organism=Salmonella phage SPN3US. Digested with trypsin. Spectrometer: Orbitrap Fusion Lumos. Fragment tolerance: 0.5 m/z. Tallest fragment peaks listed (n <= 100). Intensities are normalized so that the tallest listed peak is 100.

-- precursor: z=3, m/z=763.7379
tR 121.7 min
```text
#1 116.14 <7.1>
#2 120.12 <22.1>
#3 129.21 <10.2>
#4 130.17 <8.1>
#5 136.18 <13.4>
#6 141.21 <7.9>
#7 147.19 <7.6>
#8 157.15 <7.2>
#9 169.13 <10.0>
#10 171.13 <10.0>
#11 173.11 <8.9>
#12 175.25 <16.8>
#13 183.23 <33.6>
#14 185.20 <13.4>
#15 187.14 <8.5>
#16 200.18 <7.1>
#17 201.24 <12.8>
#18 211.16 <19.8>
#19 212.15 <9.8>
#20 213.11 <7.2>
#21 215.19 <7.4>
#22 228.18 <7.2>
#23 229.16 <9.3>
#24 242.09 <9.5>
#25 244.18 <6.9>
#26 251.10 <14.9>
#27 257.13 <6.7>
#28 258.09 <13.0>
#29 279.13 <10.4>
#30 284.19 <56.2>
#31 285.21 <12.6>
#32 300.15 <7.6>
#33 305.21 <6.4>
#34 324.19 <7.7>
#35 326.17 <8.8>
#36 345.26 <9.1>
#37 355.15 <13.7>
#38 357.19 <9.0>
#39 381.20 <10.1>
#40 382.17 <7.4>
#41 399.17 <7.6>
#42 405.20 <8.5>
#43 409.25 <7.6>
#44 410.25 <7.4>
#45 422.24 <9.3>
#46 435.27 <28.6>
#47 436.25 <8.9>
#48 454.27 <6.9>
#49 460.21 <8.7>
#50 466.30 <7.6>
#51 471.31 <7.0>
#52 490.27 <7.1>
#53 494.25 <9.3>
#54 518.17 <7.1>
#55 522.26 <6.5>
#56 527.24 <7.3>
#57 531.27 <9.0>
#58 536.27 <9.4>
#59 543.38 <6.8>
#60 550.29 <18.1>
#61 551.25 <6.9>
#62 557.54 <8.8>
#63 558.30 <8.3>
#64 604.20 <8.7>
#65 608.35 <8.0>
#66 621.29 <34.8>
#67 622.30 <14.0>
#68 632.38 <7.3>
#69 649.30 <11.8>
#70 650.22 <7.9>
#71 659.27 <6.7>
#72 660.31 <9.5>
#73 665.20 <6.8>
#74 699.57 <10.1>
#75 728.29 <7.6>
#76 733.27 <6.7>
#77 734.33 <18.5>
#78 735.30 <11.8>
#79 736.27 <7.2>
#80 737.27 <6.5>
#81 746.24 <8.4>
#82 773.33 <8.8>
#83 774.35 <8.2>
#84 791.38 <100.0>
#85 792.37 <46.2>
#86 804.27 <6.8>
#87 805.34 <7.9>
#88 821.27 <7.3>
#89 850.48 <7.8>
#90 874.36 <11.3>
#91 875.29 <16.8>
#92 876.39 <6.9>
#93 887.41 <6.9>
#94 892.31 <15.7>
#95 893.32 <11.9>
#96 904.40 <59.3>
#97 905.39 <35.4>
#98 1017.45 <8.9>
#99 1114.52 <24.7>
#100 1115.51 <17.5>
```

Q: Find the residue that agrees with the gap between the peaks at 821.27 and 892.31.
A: Here the gap is 71.04, a match for alanine (A) with its residue mass of 71.04.

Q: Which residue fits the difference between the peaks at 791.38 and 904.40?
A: The residue matching the gap of 113.02 is leucine or isoleucine (L/I), residue mass 113.08.

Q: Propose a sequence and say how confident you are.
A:
  MFE[+14.0157]NITAAPADPILGLADLFR [fairly high]

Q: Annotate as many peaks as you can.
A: y1 (175.25) | y3 (435.27) | y4 (550.29) | y5 (621.29) | y6 (734.33) | y7 (791.38) | y8 (904.40) | y9 (1017.45) | y10 (1114.52) | y13++ (699.57) | b2 (279.13) | b3 (422.24) | b4 (536.27) | b5 (649.30) | b7 (821.27) | b8 (892.31) | y1-H2O (157.15) | y2-NH3 (305.21) | y5-NH3 (604.20) | y7-H2O (773.33) | y8-NH3 (887.41) | b4-H2O (518.17) | b6-NH3 (733.27) | b7-NH3 (804.27) | b8-H2O (874.36) | b8-NH3 (875.29) | a2 (251.10) | imm. F (120.12) | y3 M+1 (436.25) | y4 M+1 (551.25) | y5 M+1 (622.30) | y7 M+1 (792.37) | b8-NH3 M+1 (876.39) | y8 M+1 (905.39) | y10 M+1 (1115.51)